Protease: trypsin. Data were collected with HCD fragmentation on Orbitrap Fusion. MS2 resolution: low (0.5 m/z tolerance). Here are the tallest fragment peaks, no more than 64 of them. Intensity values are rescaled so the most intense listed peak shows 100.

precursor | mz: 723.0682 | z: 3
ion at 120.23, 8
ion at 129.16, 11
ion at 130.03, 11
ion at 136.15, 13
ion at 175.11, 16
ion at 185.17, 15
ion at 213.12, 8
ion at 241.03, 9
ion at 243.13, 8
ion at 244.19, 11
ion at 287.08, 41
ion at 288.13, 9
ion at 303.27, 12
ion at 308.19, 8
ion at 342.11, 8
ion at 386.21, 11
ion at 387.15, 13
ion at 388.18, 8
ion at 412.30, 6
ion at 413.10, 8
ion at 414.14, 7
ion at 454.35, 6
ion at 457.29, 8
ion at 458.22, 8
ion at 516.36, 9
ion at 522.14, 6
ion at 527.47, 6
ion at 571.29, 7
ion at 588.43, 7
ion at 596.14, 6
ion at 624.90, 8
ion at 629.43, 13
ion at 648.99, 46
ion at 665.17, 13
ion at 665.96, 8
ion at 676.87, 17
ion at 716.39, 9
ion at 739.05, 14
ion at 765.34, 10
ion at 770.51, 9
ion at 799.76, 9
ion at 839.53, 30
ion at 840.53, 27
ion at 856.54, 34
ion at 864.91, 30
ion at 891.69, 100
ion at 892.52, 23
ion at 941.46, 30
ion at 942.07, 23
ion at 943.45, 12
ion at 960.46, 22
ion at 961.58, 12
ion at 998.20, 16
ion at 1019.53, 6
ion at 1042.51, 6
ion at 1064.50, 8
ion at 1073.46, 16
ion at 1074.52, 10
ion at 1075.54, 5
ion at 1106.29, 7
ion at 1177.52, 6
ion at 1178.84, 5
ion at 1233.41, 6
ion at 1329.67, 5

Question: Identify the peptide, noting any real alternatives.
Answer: [Acetyl]-MLVATAADRNKDPILEVLR (0.99)

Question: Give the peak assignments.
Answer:
175.11	y1
287.08	b2
386.21	b3
387.15	y3
457.29	b4
516.36	y4
571.29	y15+++
629.43	y5
665.17	b12++ or b18+++
676.87	y11++
839.53	y7
891.69	y16++
941.46	y17++

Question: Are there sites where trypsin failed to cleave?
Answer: Uncut after R9 and K11; total 2.

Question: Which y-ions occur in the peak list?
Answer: y1, y3, y4, y5, y7, y11, y15, y16 and y17.

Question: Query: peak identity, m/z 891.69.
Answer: The ion at m/z 891.69 is y16++, corresponding to the last 16 residues (ATAADRNKDPILEVLR), charge 2+.